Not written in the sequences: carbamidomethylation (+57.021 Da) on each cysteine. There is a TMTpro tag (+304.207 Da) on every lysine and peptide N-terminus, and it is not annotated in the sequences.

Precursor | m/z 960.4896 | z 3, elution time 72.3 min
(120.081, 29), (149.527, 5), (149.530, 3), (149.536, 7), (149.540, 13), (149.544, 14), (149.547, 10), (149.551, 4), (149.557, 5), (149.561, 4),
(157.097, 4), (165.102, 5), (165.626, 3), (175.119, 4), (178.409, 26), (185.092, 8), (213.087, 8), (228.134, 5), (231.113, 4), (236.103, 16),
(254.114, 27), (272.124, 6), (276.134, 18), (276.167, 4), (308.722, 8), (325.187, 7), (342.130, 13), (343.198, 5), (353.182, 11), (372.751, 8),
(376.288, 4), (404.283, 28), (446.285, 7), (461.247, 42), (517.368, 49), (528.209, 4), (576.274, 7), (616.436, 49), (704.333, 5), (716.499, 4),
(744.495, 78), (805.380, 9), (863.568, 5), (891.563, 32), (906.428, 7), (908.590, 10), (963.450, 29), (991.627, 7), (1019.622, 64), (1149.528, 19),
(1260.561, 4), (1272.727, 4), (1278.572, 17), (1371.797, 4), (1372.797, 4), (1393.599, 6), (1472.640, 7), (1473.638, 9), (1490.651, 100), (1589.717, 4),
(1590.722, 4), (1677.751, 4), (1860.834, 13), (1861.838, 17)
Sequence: VIVQFQPSSVPDEWGTTQDGQTR (0.99)
Molecular formula: C120[13C]7H196N32[15N]2O42 | Calculated mass: 2878.4422 Da | Bond coverage: 19 of 22 | Source protein: SEC23-interacting protein (SEC23IP, Q9Y6Y8) | Protein positions: 398-420 | Precursor neutral mass: 2878.447 Da
Fragment ions:
(120.081, 29) "immonium F", (149.527, 5) "?", (149.530, 3) "?", (149.536, 7) "?", (149.540, 13) "?", (149.544, 14) "?", (149.547, 10) "?", (149.551, 4) "?", (149.557, 5) "?", (149.561, 4) "?",
(157.097, 4) "PS-28 internal", (165.102, 5) "?", (165.626, 3) "?", (175.119, 4) "y1", (178.409, 26) "?", (185.092, 8) "PS internal", (213.087, 8) "PD internal", (228.134, 5) "VQ internal", (231.113, 4) "?", (236.103, 16) "?",
(254.114, 27) "PSS-18 internal", (272.124, 6) "PSS internal", (276.134, 18) "QF internal", (276.167, 4) "y2", (308.722, 8) "?", (325.187, 7) "?", (342.130, 13) "PDE internal", (343.198, 5) "?", (353.182, 11) "?", (372.751, 8) "?",
(376.288, 4) "a1", (404.283, 28) "b1", (446.285, 7) "?", (461.247, 42) "y4", (517.368, 49) "b2", (528.209, 4) "PDEW internal", (576.274, 7) "y5", (616.436, 49) "b3", (704.333, 5) "y6", (716.499, 4) "a4",
(744.495, 78) "b4", (805.380, 9) "y7", (863.568, 5) "a5", (891.563, 32) "b5", (906.428, 7) "y8", (908.590, 10) "?", (963.450, 29) "y9", (991.627, 7) "a6", (1019.622, 64) "b6", (1149.528, 19) "y10",
(1260.561, 4) "y11-18", (1272.727, 4) "b9-18", (1278.572, 17) "y11", (1371.797, 4) "b10-18", (1372.797, 4) "b10-18 isotope", (1393.599, 6) "y12", (1472.640, 7) "y13-18", (1473.638, 9) "y13-17", (1490.651, 100) "y13", (1589.717, 4) "y14",
(1590.722, 4) "y14 isotope", (1677.751, 4) "?", (1860.834, 13) "y17", (1861.838, 17) "y17 isotope"

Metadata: Sample organism: Homo sapiens. The sample: strain: HCT116; material: cell lysate; extract: soluble fraction after 48-58 °C heat gradient; multiplexed treatments: water control, O-acetyl-ADP-ribose, ADP-ribose, nicotinamide, NAD, AMP (1 mM each). The proteins were cleaved with trypsin. The spectra come from Orbitrap Fusion Lumos, and fragmentation was by HCD.